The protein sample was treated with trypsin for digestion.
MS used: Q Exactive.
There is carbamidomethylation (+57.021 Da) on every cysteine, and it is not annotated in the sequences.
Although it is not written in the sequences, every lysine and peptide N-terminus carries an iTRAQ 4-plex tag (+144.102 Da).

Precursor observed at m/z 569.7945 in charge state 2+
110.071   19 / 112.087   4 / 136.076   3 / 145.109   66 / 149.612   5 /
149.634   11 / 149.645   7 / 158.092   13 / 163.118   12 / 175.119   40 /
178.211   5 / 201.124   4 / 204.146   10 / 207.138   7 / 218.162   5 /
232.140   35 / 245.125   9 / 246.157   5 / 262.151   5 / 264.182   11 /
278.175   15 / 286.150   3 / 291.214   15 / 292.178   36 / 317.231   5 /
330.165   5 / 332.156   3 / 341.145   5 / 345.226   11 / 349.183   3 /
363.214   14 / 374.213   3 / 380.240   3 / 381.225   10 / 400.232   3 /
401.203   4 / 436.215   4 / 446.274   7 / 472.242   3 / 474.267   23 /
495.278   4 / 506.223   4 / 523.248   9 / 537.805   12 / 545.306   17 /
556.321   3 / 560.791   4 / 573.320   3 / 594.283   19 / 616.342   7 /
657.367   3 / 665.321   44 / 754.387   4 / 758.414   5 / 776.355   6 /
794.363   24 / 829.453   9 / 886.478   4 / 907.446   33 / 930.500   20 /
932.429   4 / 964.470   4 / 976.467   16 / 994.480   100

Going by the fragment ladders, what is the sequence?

The precursor appears at m/z 569.7945 with charge 2+; its neutral mass is 1137.574 Da.

The y-ion series, read from the C-terminus, with a start of 19.018 (water plus a proton):
y1 175.119: +156.101 = R
y2 262.151: +87.032 = S
y3 349.183: +87.032 = S
y4 436.215: +87.032 = S
y5 523.248: +87.033 = S
y6 594.283: +71.035 = A
y7 665.321: +71.038 = A
y8 794.363: +129.042 = E
y9 907.446: +113.083 = L/I
From the end of the y ladder to the whole peptide (MH+): 231.14 = S with the terminal +144.10

b ions: N-terminus first, starting mass one proton (1.007):
b1 232.140: +231.133 = S with the terminal +144.10
b2 345.226: +113.086 = L/I
b3 474.267: +129.041 = E
b4 545.306: +71.039 = A
b5 616.342: +71.036 = A
b? 964.470: +348.128 = a gap (residues unknown)
The whole peptide (MH+ - H2O) lies 156.10 above the last b ion, matching R

Match = SLEAASSSSR, mass (calc.) = 1137.575 Da. The steps do not tell L from I, so the letters chosen there are not shown by the ladders.

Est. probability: 0.99
Annotated peaks:
- R-NH3 immonium, 112.087
- cleaved tag, 145.109
- y1-NH3, 158.092
- y1, 175.119
- a1, 204.146
- b1, 232.140
- y2-NH3, 245.125
- y2, 262.151
- a2, 317.231
- y3-NH3, 332.156
- b2, 345.226
- y3, 349.183
- y4, 436.215
- a3, 446.274
- b3, 474.267
- y5-NH3, 506.223
- y5, 523.248
- b4, 545.306
- precursor-H2O++, 560.791
- y6, 594.283
- b5, 616.342
- y7, 665.321
- y8-H2O, 776.355
- y8, 794.363
- y9, 907.446
- b9, 964.470